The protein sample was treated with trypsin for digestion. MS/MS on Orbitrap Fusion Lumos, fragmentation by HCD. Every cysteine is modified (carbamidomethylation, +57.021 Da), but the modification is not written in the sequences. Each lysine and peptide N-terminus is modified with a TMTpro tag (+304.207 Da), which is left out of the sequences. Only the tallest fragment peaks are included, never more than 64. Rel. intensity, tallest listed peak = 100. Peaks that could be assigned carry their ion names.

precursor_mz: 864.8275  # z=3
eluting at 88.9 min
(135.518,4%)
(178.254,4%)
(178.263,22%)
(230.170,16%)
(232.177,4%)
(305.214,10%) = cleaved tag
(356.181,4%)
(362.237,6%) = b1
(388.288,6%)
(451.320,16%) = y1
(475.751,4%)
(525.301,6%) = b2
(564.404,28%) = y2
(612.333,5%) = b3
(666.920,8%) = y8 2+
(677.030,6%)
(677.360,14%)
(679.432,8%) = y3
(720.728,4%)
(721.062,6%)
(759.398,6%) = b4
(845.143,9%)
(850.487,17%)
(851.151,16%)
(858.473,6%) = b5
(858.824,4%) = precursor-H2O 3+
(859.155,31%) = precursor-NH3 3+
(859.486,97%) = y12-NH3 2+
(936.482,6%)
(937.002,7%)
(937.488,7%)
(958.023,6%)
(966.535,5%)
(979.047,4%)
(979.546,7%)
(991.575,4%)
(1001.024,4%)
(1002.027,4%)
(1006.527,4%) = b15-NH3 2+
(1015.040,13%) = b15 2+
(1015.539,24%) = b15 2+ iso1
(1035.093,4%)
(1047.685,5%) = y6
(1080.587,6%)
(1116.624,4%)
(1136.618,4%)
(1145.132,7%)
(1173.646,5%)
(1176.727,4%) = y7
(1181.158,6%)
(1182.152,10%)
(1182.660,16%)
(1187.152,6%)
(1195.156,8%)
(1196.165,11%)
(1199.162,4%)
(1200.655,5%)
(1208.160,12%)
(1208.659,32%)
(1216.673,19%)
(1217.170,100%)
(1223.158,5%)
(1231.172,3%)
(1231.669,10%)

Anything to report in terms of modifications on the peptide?
No, there is none to report.

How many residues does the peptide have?
Peptide length = 17 residues.

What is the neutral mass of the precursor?
Result 2591.461 Da; calc: (m/z − 1.00728) × 3.

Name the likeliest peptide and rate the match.
GYSFVTTAEREIVRDIK 99%